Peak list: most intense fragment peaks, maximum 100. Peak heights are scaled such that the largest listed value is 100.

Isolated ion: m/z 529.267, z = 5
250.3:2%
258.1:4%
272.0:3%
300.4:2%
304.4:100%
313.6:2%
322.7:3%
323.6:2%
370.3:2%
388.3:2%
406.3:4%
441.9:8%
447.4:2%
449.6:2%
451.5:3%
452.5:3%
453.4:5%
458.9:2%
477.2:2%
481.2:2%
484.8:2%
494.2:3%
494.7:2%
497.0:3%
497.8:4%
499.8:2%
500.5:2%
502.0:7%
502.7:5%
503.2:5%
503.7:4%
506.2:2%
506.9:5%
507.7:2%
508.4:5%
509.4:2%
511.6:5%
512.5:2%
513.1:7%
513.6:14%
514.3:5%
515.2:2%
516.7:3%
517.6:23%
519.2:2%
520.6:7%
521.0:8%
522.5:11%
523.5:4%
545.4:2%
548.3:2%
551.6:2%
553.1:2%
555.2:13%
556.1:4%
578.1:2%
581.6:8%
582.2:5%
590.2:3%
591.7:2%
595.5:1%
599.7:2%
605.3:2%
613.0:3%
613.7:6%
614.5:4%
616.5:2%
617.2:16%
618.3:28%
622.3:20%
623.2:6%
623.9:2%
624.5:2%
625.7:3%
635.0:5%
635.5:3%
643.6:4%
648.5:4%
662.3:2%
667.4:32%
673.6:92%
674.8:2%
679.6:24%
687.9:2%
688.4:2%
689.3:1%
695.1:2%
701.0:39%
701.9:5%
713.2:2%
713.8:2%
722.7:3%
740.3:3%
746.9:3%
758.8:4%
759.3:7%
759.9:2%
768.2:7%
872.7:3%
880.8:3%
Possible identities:
- (tmtpro)-THTGERPYQC(cam)PEC(cam)DK(tmtpro)R | 98%
Chemical formula: C98[13C]14H178N30[15N]4O35S2
Theoretical neutral mass: 2641.2986 Da
Matched intensity: 31%
Backbone bonds with an ion: 6 of 15
From protein: Zinc finger protein 771 (Znf771, Q8BJ90)
Neutral mass: 2641.299 Da
Residues the ladder does not order: G4-C10, P11-E12, C13-D14, K15-R16
Identified fragments: 304.4 -> y2++; 406.3 -> b1; 441.9 -> y4++; 555.2 -> y6++; 667.4 -> y13+++; 679.6 -> b14+++ or b9-NH3++; 701.0 -> y14+++

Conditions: In terms of species, the sample is from Mus musculus. Sample details: material: retina; mixed conditions: nine mouse strains at 4, 12 and 18 months, both sexes, plus pooled carrier channel. Protein digestion was performed with trypsin. Run on Orbitrap Eclipse, fragmented with CID. Expect fragment mass errors of up to 0.5 m/z.